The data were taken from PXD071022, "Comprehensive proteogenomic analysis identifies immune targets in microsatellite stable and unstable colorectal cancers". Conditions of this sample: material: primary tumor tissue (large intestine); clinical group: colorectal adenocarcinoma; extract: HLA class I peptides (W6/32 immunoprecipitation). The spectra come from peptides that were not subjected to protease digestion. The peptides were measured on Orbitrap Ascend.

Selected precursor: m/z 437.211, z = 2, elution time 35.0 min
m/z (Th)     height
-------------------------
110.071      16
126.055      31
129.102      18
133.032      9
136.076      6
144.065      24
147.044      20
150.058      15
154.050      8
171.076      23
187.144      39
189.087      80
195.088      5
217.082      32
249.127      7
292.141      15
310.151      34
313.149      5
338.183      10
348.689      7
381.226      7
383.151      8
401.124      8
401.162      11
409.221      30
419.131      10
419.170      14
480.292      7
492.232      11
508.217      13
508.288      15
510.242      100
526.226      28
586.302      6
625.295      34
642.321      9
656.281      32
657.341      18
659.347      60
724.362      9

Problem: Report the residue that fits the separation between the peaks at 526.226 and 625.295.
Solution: Here the gap is 99.069, a match for valine (V) with its residue mass of 99.068.

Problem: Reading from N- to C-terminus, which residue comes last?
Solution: M (methionine).

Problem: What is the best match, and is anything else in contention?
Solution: {"SEATHVVM": "99%"}

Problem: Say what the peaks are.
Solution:
110.07  immonium H
150.06  y1
189.09  a2
217.08  b2
249.13  y2
292.14  internal ATH-H2O
310.15  internal ATH
313.15  b6²⁺
338.18  internal THV
409.22  internal ATHV
508.22  b5-H2O
526.23  b5
586.30  y5
625.30  b6
657.34  y6
724.36  b7

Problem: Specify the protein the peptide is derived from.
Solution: DNA-directed DNA/RNA polymerase mu (POLM, Q9NP87), residues 64 to 71.

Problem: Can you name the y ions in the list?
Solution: y1, y2, y5 and y6.

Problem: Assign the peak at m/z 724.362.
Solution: At m/z 724.362: b7, corresponding to the first 7 residues (SEATHVV), charge 1+.

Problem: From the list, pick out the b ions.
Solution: b2, b5, b6 and b7.